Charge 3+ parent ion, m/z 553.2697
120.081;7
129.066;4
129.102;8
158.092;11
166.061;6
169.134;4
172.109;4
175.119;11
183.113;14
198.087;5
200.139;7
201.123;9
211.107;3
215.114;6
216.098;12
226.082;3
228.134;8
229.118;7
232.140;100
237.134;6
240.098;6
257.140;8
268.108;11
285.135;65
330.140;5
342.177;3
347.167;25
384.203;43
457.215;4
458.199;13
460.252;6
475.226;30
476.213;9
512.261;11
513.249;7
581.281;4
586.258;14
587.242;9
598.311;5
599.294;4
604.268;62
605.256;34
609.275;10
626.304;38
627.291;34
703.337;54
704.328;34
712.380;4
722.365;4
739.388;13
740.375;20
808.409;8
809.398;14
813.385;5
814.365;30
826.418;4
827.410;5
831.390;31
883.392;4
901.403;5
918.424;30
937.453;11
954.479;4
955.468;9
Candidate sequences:
1. FHVQN(deam)LSQVEQDGR, toss-up
2. FHVQ(deam)NLSQVEQDGR, long shot
3. FHVQNLSQVEQDGR at M+1, long shot
Measured neutral mass: 1656.787 Da
Fragment ions under the best match:
y2: 232.140
b2: 285.135
y5: 604.268
y6: 703.337
b3: 384.203
b5: 627.291
y7: 831.390
y4: 475.226
y7-NH3: 814.365
y8: 918.424
y3: 347.167
b6: 740.375
y5-H2O: 586.258
b7-H2O: 809.398
int LS-H2O: 183.113
y4-NH3: 458.199
int SQ: 216.098
y1-NH3: 158.092
y1: 175.119
b4: 512.261
b8-H2O: 937.453
b5-H2O: 609.275
y5-NH3: 587.242
b8: 955.468
int LS: 201.123
a2: 257.140
int VQ: 228.134
int N(deam)L: 229.118
imm F: 120.081
int VQ-CO: 200.139
y2-NH3: 215.114
int HV: 237.134
int SQ-H2O: 198.087
y3-NH3: 330.140
y7-H2O: 813.385
y8-NH3: 901.403
b7: 827.410
a5: 599.294
y4-H2O: 457.215
a6: 712.380
b6-H2O: 722.365

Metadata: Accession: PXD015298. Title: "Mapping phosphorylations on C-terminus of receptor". Sample conditions: organism: Spodoptera frugiperda; extract: in-gel tryptic digest. The sample was digested using trypsin. Mass spectrometer used: Q Exactive HF. Charge deconvolution was applied to those fragments whose charge was readable.